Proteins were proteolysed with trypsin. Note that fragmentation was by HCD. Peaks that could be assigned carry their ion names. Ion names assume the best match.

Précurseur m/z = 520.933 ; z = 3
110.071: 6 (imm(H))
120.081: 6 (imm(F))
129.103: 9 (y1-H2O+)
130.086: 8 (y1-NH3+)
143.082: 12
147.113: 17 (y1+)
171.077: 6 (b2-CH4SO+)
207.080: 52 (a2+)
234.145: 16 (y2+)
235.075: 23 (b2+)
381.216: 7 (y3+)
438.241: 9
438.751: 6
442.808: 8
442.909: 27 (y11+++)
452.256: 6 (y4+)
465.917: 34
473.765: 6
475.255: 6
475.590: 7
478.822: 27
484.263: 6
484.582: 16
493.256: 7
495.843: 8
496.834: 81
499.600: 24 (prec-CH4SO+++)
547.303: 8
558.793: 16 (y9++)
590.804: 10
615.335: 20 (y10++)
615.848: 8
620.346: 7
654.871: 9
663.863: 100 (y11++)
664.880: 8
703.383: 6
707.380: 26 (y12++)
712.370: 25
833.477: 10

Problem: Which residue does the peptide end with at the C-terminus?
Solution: That is lysine (K).

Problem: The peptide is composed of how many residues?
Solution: It has 13 residues.

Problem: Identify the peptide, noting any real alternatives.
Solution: M(ox)SPIERLEHAFSK
P(correct): 0.99
Other candidates: none close